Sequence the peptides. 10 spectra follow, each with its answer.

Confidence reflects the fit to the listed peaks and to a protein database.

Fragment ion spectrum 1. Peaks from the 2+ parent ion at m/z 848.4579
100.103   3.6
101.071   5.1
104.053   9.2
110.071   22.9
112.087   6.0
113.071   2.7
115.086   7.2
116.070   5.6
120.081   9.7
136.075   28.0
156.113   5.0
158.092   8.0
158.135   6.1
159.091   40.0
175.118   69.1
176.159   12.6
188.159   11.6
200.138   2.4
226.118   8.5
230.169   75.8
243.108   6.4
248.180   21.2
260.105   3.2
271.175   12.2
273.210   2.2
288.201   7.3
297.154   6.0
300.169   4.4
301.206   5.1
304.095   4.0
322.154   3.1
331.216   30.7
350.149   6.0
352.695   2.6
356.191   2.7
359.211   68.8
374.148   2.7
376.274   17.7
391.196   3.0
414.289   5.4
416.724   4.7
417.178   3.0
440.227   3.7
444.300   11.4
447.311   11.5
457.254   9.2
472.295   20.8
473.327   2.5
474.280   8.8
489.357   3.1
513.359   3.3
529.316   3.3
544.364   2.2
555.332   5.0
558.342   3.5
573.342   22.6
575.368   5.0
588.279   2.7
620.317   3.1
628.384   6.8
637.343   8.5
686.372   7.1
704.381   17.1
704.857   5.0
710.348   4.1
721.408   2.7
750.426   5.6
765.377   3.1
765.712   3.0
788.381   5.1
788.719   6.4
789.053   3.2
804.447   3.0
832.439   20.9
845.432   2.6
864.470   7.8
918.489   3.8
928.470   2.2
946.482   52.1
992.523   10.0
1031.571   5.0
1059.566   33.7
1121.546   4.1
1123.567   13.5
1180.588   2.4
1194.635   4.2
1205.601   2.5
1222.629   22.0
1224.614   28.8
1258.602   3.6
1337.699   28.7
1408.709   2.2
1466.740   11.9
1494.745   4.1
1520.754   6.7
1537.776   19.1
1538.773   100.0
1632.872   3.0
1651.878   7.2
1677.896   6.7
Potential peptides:
* [TMT6plex]-EITMQNLYWLR: 99%
Calculated monoisotopic mass: 1694.9017 Da; Precursor neutral mass: 1694.901 Da
Peak labels: 230.169 intact tag | 175.118 y1 | 359.211 b1 | 946.482 b6 | 159.091 immonium W | 1059.566 b7 | 331.216 a1 | 1224.614 y9 | 1337.699 y10 | 136.075 immonium Y | 573.342 b3 | 1222.629 b8 | 832.439 b5 | 472.295 b2 | 704.381 b4 | 1123.567 y8 | 271.175 y2-NH3 | 444.300 a2 | 992.523 y7 | 104.053 immonium M | 457.254 y3-NH3 | 474.280 y3 | 637.343 y4 | 158.092 y1-NH3 | 864.470 y6 | 288.201 y2 | 686.372 b4-H2O | 243.108 int. QN | 350.149 int. YW | 112.087 immonium R-NH3 | 750.426 y5 | 101.071 immonium Q | 1031.571 a7 | 555.332 b3-H2O | 300.169 int. WL | 1194.635 a8 | 918.489 a6 | 260.105 int. MQ | 620.317 y4-NH3 | 322.154 int. YW-CO | 804.447 a5 | 391.196 int. NLY | 356.191 int. QNL | 374.148 int. MQN | 1205.601 b8-NH3 | 1408.709 b9 | 928.470 b6-H2O

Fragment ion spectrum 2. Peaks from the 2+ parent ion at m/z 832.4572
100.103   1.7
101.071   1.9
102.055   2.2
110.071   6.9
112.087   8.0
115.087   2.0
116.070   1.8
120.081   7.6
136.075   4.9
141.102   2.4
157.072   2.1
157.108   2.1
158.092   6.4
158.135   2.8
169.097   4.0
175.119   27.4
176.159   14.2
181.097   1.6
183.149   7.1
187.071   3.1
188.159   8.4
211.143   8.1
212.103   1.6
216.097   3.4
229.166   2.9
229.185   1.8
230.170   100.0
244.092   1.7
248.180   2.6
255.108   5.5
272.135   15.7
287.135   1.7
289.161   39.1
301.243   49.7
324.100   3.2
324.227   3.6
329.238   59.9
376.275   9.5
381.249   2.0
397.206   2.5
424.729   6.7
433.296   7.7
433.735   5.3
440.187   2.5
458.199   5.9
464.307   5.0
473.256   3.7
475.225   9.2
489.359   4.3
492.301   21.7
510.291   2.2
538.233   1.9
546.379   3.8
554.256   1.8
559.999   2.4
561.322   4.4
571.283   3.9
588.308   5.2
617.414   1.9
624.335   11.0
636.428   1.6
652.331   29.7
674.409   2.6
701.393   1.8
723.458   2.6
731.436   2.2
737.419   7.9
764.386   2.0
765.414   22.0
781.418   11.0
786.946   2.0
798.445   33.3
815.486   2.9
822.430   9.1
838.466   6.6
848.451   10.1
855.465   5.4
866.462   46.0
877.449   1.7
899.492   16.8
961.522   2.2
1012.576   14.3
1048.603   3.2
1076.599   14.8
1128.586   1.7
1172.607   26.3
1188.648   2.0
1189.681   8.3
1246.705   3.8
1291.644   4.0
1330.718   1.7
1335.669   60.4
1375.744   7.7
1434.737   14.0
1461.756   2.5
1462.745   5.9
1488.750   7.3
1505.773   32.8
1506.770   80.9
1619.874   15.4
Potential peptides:
* [TMT6plex]-VYC[Carbamidomethyl]LTPLLGENR: 99%
Calculated monoisotopic mass: 1662.8966 Da; Precursor neutral mass: 1662.900 Da
Peak labels: 230.170 intact tag | 1335.669 y11 | 329.238 b1 | 301.243 a1 | 866.462 b5 | 289.161 y2 | 798.445 y7 | 652.331 b3 | 175.119 y1 | 1172.607 y10 | 765.414 b4 | 492.301 b2 | 899.492 y8 | 272.135 y2-NH3 | 1076.599 b7 | 1012.576 y9 | 624.335 a3 | 781.418 y7-NH3 | 848.451 b5-H2O | 475.225 y4 | 1189.681 b8 | 211.143 int. PL | 112.087 immonium R-NH3 | 737.419 a4 | 1375.744 b10 | 183.149 int. PL-CO | 838.466 a5 | 158.092 y1-NH3 | 458.199 y4-NH3 | 588.308 y5 | 464.307 a2 | 136.075 immonium Y | 571.283 y5-NH3 | 1246.705 b9 | 324.227 int. PLL | 216.097 int. EN-CO | 324.100 int. YC[Carbamidomethyl] | 1048.603 a7 | 187.071 int. GE | 510.291 int. PLLGE | 102.055 immonium E | 157.108 y1-H2O | 381.249 int. PLLG | 538.233 int. YC[Carbamidomethyl]LT | 701.393 y6 | 244.092 int. EN

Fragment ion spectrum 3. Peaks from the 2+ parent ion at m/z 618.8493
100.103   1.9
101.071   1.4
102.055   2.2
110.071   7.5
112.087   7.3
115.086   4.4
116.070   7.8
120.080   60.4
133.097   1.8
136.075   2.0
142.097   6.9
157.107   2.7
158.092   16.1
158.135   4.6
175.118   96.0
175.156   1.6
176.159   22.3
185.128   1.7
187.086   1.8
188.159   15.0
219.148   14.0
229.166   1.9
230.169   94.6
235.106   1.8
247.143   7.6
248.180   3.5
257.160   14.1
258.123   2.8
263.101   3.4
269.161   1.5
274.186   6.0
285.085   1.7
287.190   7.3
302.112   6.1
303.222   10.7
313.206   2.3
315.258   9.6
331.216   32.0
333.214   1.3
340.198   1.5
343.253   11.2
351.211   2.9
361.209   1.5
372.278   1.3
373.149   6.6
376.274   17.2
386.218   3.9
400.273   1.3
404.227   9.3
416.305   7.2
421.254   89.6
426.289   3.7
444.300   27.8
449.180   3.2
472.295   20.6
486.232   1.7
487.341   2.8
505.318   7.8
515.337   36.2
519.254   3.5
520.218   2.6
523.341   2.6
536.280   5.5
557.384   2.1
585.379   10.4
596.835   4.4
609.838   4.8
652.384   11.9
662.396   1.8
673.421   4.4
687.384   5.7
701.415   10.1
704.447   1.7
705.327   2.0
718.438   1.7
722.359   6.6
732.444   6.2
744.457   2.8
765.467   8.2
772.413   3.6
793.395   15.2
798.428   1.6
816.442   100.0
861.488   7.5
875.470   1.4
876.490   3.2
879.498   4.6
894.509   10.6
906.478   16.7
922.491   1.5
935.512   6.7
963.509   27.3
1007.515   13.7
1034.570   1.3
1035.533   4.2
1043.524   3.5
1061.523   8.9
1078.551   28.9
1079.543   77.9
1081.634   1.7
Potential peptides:
* [TMT6plex]-TIAWDFVR: 99%
Calculated monoisotopic mass: 1235.6865 Da; Precursor neutral mass: 1235.684 Da
Peak labels: 816.442 b5 | 175.118 y1 | 230.169 intact tag | 421.254 y3 | 120.080 immonium F | 515.337 b3 | 331.216 b1 | 444.300 b2 | 963.509 b6 | 906.478 y7 | 158.092 y1-NH3 | 793.395 y6 | 257.160 y2-NH3 | 219.148 int. FV-CO | 303.222 a1 | 701.415 b4 | 404.227 y3-NH3 | 247.143 int. FV | 112.087 immonium R-NH3 | 416.305 a2 | 935.512 a6 | 373.149 int. AWD | 722.359 y5 | 302.112 int. WD | 274.186 y2 | 536.280 y4 | 609.838 p-H2O++ | 673.421 a4 | 426.289 b2-H2O | 519.254 y4-NH3 | 263.101 int. DF | 449.180 int. WDF | 487.341 a3 | 258.123 int. AW | 157.107 y1-H2O | 520.218 int. AWDF | 705.327 y5-NH3 | 235.106 int. DF-CO | 185.128 int. IA | 486.232 int. IAWD | 798.428 b5-H2O

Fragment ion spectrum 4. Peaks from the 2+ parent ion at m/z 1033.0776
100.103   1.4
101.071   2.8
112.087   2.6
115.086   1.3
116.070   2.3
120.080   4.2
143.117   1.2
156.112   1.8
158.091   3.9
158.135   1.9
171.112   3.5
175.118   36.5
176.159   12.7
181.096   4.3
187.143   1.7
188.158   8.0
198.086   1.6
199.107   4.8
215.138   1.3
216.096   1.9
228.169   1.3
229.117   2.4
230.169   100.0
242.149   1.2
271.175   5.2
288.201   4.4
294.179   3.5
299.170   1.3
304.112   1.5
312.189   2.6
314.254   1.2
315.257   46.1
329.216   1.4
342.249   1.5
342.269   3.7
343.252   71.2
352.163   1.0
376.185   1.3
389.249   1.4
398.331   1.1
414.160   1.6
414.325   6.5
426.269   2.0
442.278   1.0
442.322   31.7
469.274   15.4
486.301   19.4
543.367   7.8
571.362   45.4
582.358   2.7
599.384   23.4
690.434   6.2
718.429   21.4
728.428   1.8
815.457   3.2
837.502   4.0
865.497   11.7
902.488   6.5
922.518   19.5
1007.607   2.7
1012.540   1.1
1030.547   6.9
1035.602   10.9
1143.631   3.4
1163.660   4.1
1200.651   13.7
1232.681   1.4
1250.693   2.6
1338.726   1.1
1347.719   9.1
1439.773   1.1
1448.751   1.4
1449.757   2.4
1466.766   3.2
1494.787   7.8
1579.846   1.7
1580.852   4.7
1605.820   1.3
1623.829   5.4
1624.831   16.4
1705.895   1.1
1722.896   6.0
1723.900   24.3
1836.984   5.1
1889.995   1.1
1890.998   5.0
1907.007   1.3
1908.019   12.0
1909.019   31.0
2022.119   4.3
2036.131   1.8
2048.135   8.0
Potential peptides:
* [TMT6plex]-IVEFFGIQSSELPTIR: 99%
Calculated monoisotopic mass: 2064.1458 Da; Precursor neutral mass: 2064.141 Da
Peak labels: 230.169 intact tag | 343.252 b1 | 315.257 a1 | 571.362 b3 | 175.118 y1 | 442.322 b2 | 599.384 y5 | 718.429 b4 | 922.518 b6 | 486.301 y4 | 469.274 y4-NH3 | 1200.651 y11 | 865.497 b5 | 1035.602 b7 | 1347.719 y12 | 1494.787 y13 | 543.367 a3 | 1030.547 y9 | 414.325 a2 | 902.488 y8 | 690.434 a4 | 1722.896 y15 | 1623.829 y14 | 271.175 y2-NH3 | 199.107 int. PT | 288.201 y2 | 181.096 int. PT-H2O | 120.080 immonium F | 1163.660 b8 | 837.502 a5 | 158.091 y1-NH3 | 171.112 int. GI | 294.179 int. LPT-H2O | 1143.631 y10 | 815.457 y7 | 1466.766 b11 | 101.071 immonium Q | 582.358 y5-NH3 | 1007.607 a7 | 112.087 immonium R-NH3 | 1250.693 b9 | 312.189 int. LPT | 1449.757 b11-H2O iso1 | 229.117 int. VE | 216.096 int. QS | 728.428 y6 | 1579.846 b12 | 187.143 int. TI-CO | 198.086 int. QS-H2O | 304.112 int. SSE | 389.249 y3 | 1232.681 b9-H2O | 1448.751 b11-H2O | 1605.820 y14-H2O | 299.170 int. GIQ | 376.185 int. VEF | 215.138 int. TI | 143.117 int. GI-CO | 242.149 int. IQ | 1012.540 y9-H2O | 352.163 int. FFG

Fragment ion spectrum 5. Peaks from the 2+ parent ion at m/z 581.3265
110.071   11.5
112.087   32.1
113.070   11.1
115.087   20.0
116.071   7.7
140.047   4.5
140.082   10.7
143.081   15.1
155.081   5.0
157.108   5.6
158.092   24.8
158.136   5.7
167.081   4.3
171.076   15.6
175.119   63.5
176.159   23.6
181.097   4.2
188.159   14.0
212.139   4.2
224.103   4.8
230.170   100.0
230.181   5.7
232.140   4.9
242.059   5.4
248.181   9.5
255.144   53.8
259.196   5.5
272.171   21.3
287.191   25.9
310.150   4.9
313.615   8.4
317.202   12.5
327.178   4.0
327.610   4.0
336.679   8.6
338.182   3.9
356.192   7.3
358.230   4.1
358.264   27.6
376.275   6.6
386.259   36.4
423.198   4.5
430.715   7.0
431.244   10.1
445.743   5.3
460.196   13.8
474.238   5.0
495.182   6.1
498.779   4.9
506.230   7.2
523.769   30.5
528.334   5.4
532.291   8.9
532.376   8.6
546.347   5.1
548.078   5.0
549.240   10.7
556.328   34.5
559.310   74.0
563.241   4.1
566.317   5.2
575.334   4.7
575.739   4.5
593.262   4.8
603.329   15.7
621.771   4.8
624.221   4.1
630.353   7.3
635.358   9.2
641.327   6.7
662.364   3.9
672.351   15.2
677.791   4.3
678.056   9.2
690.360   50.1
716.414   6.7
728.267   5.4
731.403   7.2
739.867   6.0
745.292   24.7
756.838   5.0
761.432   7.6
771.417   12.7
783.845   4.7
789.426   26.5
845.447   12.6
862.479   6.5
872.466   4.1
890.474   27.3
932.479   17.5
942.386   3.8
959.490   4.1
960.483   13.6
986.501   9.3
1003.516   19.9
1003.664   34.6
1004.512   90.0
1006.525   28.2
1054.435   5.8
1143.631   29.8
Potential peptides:
* [TMT6plex]-SNTASVTPR: 99%
Calculated monoisotopic mass: 1160.6352 Da; Precursor neutral mass: 1160.638 Da
Peak labels: 230.170 intact tag | 175.119 y1 | 255.144 y2-NH3 | 690.360 b5 | 112.087 immonium R-NH3 | 890.474 b7 | 789.426 b6 | 158.092 y1-NH3 | 272.171 y2 | 603.329 b4 | 672.351 b5-H2O | 771.417 b6-H2O | 845.447 y8 | 317.202 b1 | 431.244 b2 | 532.291 b3 | 761.432 a6 | 630.353 y6 | 356.192 y3-NH3 | 731.403 y7 | 862.479 a7 | 157.108 y1-H2O | 575.334 a4 | 872.466 b7-H2O | 662.364 a5

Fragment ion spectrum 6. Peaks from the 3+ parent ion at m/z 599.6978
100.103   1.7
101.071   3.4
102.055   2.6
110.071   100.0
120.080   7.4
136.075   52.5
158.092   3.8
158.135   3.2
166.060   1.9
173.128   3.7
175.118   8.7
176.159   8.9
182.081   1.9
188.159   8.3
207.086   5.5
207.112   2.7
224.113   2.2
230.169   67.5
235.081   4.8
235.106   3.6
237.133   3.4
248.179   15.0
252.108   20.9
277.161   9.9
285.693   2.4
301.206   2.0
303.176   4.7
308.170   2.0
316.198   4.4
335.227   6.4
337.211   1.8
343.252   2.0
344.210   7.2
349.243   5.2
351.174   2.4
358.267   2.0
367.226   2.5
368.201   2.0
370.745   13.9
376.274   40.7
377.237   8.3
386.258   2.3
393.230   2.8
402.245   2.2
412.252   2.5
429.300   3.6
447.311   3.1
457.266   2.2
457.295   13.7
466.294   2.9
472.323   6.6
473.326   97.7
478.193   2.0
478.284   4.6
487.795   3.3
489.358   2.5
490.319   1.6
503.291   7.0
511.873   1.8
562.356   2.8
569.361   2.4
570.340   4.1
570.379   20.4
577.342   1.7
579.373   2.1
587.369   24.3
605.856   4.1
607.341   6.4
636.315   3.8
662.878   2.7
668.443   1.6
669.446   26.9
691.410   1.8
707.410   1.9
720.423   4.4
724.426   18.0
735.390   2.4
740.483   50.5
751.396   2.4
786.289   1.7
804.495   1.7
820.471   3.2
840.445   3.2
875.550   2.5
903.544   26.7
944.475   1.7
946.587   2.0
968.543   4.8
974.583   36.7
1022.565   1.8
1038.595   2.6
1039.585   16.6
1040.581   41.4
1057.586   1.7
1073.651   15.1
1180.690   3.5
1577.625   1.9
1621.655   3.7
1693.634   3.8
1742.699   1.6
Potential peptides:
* [TMT6plex]-NILVAYAVHNPK[TMT6plex]: 99%
Calculated monoisotopic mass: 1796.0714 Da; Precursor neutral mass: 1796.072 Da
Peak labels: 110.071 immonium H | 473.326 y2 | 230.169 intact tag | 136.075 immonium Y | 740.483 b5 | 376.274 y1 | 974.583 b7 | 669.446 b4 | 903.544 b6 | 587.369 y3 | 252.108 int. HN | 570.379 b3 | 724.426 y4 | 1073.651 b8 | 457.295 b2 | 344.210 b1 | 570.340 y3-NH3 | 605.856 b9++ | 429.300 a2 | 235.106 int. AY | 237.133 int. VH | 207.112 int. AY-CO | 662.878 b10++ | 875.550 a6 | 412.252 y5++ | 351.174 int. VHN | 569.361 y3-H2O | 224.113 int. HN-CO | 946.587 a7 | 308.170 int. AVH | 1057.586 y7

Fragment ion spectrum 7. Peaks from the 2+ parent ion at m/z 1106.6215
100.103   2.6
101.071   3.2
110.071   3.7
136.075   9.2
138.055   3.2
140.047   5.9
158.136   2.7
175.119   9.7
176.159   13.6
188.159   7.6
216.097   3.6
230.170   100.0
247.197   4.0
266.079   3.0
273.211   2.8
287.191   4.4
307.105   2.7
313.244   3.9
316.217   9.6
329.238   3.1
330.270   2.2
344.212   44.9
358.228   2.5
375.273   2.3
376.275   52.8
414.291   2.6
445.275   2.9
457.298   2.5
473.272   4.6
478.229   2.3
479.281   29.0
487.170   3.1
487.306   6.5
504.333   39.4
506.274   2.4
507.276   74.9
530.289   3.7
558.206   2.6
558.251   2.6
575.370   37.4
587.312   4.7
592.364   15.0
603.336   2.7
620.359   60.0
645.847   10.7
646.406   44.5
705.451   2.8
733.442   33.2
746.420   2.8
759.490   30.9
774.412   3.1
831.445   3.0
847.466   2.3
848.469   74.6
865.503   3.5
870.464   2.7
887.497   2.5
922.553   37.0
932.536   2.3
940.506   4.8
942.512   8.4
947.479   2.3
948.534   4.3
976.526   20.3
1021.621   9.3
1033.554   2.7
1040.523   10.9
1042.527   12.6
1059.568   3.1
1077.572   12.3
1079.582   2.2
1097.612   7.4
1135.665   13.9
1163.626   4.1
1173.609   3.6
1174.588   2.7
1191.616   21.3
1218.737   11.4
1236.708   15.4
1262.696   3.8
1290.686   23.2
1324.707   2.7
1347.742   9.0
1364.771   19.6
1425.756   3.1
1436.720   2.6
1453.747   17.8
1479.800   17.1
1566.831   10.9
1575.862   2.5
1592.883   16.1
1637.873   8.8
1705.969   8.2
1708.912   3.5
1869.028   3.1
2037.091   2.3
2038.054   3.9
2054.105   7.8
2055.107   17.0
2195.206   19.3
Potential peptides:
* [TMT6plex]-NYILDQTNVYLAAQK[TMT6plex]: 99%
Calculated monoisotopic mass: 2211.2305 Da; Precursor neutral mass: 2211.228 Da
Peak labels: 230.170 intact tag | 507.276 b2 | 848.469 b5 | 620.359 b3 | 376.275 y1 | 344.212 b1 | 646.406 y4 | 504.333 y2 | 575.370 y3 | 922.553 y6 | 733.442 b4 | 759.490 y5 | 479.281 a2 | 1290.686 b9 | 1191.616 b8 | 976.526 b6 | 1364.771 y10 | 1453.747 b10 | 1479.800 y11 | 1592.883 y12 | 1236.708 y9 | 592.364 a3 | 1135.665 y8 | 1077.572 b7 | 1566.831 b11 | 316.217 a1 | 1021.621 y7 | 136.075 immonium Y | 1347.742 y10-NH3 | 1637.873 b12 | 1705.969 y13 | 1097.612 p-H2O++ | 487.306 y2-NH3 | 948.534 a6 | 1163.626 a8 | 1262.696 a9 | 1173.609 b8-H2O | 216.097 int. TN | 1708.912 b13 | 101.071 immonium Q | 1869.028 y14 | 1059.568 b7-H2O | 1425.756 a10 | 831.445 b5-NH3 | 705.451 a4 | 1174.588 b8-NH3 | 603.336 b3-NH3 | 1436.720 b10-NH3 | 1575.862 y12-NH3 | 478.229 int. TNVY

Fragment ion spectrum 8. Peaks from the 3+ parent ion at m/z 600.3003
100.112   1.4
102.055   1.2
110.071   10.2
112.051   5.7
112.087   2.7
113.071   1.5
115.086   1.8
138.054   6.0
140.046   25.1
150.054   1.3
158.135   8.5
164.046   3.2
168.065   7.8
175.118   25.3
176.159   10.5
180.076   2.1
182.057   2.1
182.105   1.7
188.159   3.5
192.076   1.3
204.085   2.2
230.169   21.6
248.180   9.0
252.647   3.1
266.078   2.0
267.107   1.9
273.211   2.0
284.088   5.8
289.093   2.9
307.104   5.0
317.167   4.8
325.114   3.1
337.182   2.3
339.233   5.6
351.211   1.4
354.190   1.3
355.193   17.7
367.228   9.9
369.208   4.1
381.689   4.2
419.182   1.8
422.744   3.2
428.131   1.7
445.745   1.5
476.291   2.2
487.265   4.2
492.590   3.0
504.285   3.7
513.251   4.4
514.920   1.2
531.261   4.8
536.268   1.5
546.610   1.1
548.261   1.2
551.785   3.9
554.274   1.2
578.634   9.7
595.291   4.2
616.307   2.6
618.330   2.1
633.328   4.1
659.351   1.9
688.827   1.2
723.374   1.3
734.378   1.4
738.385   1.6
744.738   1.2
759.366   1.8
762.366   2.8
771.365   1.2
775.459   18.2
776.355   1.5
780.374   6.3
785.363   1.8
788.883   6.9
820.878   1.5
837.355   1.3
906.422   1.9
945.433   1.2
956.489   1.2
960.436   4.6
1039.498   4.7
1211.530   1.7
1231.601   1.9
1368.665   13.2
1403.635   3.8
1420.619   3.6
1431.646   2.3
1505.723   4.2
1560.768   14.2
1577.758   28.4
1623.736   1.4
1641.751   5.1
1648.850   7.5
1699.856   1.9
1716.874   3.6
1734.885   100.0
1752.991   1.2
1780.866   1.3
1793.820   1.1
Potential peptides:
* [TMT6plex]-HHEEM[Oxidation]DK[TMT6plex]QDR: 99%
Calculated monoisotopic mass: 1797.8834 Da; Precursor neutral mass: 1797.879 Da
Peak labels: 175.118 y1 | 230.169 intact tag | 775.459 y4 | 1560.768 b9-CH4SO | 1368.665 y9-CH4SO | 110.071 immonium H | 367.228 b1 | 339.233 a1 | 317.167 b3++ | 960.436 b6-CH4SO | 381.689 b4++ | 633.328 b3 | 504.285 b2 | 252.647 b2++ | 762.366 b4 | 112.087 immonium R-NH3 | 476.291 a2 | 1231.601 y8-CH4SO | 445.745 y5++ | 734.378 a4 | 102.055 immonium E

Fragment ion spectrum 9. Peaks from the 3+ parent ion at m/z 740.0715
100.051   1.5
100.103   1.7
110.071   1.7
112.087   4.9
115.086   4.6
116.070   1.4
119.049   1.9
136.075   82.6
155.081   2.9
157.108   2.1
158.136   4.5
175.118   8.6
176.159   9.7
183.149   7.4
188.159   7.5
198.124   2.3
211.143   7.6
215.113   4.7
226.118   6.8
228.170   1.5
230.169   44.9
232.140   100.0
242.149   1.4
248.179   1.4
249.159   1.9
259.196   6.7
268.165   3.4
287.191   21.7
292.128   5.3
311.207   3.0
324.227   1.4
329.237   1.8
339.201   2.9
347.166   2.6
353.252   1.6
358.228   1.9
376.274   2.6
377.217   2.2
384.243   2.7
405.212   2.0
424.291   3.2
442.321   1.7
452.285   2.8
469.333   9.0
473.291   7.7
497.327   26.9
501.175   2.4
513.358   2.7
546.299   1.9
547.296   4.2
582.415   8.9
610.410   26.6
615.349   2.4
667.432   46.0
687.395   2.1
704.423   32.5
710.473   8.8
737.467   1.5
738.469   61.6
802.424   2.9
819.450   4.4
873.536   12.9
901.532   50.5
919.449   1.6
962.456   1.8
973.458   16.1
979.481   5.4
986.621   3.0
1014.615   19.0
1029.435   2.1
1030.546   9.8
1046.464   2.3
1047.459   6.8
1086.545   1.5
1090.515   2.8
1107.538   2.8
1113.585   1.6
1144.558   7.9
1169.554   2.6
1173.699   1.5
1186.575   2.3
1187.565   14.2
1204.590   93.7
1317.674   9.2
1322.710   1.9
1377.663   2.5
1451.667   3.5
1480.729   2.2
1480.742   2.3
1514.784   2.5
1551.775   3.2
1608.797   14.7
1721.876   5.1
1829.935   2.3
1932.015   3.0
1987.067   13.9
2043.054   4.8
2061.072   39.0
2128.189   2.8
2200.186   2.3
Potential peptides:
* [TMT6plex]-GPLIGAYIPQC[Carbamidomethyl]DK[TMT6plex]DGR: 99%
Calculated monoisotopic mass: 2217.1982 Da; Precursor neutral mass: 2217.193 Da
Peak labels: 232.140 y2 | 1204.590 y8 | 136.075 immonium Y | 738.469 b6 | 901.532 b7 | 667.432 b5 | 230.169 intact tag | 704.423 y4 | 497.327 b3 | 610.410 b4 | 287.191 b1 | 1014.615 b8 | 973.458 int. PQC[Carbamidomethyl]DK[TMT6plex]D | 1608.797 y12 | 1187.565 y8-NH3 | 1987.067 b14 | 873.536 a7 | 1317.674 y9 | 469.333 a3 | 582.415 a4 | 710.473 a6 | 175.118 y1 | 473.291 int. DK[TMT6plex] | 211.143 int. PL | 183.149 int. PL-CO | 226.118 int. PQ | 259.196 a1 | 979.481 y6 | 292.128 int. GAY | 1721.876 y13 | 112.087 immonium R-NH3 | 215.113 y2-NH3 | 819.450 y5 | 1551.775 y11 | 1932.015 y15 | 986.621 a8 | 802.424 y5-NH3 | 339.201 int. IPQ | 1090.515 y7-NH3 | 1107.538 y7 | 452.285 int. PLIGA | 384.243 b2 | 347.166 y3 | 1514.784 b12 | 501.175 int. PQC[Carbamidomethyl]D | 615.349 int. PLIGAY | 1186.575 y8-H2O | 1480.742 y10 | 198.124 int. PQ-CO | 157.108 y1-H2O | 687.395 y4-NH3 | 405.212 int. IGAY | 962.456 y6-NH3 | 324.227 int. PLI | 242.149 int. IGA

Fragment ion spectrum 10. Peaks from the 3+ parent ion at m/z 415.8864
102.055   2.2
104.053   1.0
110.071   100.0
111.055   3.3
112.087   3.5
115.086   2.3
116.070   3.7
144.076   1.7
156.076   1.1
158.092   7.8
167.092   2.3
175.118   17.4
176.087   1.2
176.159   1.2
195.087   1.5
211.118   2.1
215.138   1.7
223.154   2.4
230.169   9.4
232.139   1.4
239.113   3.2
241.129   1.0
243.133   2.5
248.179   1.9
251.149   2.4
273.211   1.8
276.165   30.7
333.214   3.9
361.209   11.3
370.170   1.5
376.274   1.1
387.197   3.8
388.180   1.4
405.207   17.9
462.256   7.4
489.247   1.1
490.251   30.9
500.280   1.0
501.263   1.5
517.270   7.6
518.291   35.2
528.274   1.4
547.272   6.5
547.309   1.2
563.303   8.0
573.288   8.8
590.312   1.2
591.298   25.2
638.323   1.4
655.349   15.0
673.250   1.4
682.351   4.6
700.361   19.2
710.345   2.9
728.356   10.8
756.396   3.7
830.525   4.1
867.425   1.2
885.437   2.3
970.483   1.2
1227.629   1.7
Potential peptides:
* [TMT6plex]-METHLETR: 99%
Calculated monoisotopic mass: 1244.6386 Da; Precursor neutral mass: 1244.637 Da
Peak labels: 110.071 immonium H | 518.291 y4 | 490.251 b2 | 276.165 y2 | 591.298 b3 | 700.361 a4 | 405.207 y3 | 175.118 y1 | 655.349 y5 | 361.209 b1 | 728.356 b4 | 230.169 intact tag | 573.288 b3-H2O | 563.303 a3 | 158.092 y1-NH3 | 462.256 a2 | 333.214 a1 | 387.197 y3-H2O | 756.396 y6 | 112.087 immonium R-NH3 | 239.113 int. TH | 710.345 b4-H2O | 243.133 int. LE | 251.149 int. HL | 223.154 int. HL-CO | 885.437 y7 | 102.055 immonium E | 211.118 int. TH-CO | 215.138 int. LE-CO | 501.263 y4-NH3 | 638.323 y5-NH3 | 388.180 y3-NH3 | 970.483 b6 | 867.425 y7-H2O | 104.053 immonium M | 500.280 y4-H2O

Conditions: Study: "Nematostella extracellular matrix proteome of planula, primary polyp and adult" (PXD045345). The biological source of the sample is Nematostella vectensis. The protein sample was treated with trypsin for digestion. Which instrument? Q Exactive.